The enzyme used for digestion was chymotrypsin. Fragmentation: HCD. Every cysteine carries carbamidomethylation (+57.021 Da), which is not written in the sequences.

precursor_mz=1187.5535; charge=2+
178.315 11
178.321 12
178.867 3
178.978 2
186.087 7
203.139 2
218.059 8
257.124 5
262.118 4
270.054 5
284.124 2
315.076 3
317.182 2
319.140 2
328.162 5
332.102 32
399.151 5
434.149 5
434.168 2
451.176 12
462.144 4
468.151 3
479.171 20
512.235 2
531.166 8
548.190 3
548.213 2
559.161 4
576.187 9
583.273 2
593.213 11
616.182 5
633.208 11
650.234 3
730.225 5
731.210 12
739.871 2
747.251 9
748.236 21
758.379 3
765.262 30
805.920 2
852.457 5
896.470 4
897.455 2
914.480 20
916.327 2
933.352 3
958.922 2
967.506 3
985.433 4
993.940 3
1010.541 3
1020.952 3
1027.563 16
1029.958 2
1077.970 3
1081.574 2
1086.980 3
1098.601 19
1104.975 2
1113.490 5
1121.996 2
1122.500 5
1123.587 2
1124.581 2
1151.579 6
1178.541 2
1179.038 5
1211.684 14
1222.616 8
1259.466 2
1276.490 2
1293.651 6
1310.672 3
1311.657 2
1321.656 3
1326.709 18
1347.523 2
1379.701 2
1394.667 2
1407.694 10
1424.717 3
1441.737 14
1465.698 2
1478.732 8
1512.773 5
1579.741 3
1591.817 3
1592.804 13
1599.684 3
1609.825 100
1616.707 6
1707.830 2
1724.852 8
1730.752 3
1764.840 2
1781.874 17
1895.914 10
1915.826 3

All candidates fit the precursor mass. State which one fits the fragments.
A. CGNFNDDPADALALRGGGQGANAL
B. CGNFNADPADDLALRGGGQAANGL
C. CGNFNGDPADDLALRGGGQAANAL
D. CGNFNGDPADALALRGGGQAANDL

The answer is C.

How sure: highly likely
Ion assignments: 186.09 internal GQ, 203.14 y(2), 218.06 b(2), 257.12 internal GQA, 262.12 internal NF, 284.12 internal DPA, 315.08 b(3)-NH3, 317.18 y(3), 319.14 internal GNF, 328.16 internal GQAA, 332.10 b(3), 399.15 internal DPAD, 434.17 internal FNGD, 451.18 a(4), 462.14 b(4)-NH3, 479.17 b(4), 512.24 internal PADDL, 576.19 b(5)-NH3, 583.27 internal PADDLA, 593.21 b(5), 633.21 b(6)-NH3, 650.23 b(6), 747.25 b(7)-H2O, 748.24 b(7)-NH3, 758.38 y(9), 765.26 b(7), 897.46 y(10)-NH3, 914.48 y(10), 916.33 b(9)-NH3, 933.35 b(9), 985.43 b(20)-NH3++, 993.94 b(20)++, 1010.54 y(11)-NH3, 1020.95 b(21)-NH3++, 1027.56 y(11), 1077.97 b(22)-NH3++, 1081.57 y(12)-NH3, 1098.60 y(12), 1113.49 b(23)-NH3++, 1122.00 b(23)++, 1122.50 b(23)++ iso1, 1178.54 precursor-H2O++, 1179.04 precursor-NH3++, 1211.68 y(13), 1259.47 b(12)-NH3, 1276.49 b(12), 1326.71 y(14), 1347.52 b(13), 1424.72 y(15)-NH3, 1441.74 y(15), 1512.77 y(16), 1591.82 y(17)-H2O, 1592.80 y(17)-NH3, 1599.68 b(15)-NH3, 1609.83 y(17), 1616.71 b(15), 1707.83 y(18)-NH3, 1724.85 y(18), 1730.75 b(17), 1764.84 y(19)-NH3, 1781.87 y(19), 1895.91 y(20), 1915.83 b(19)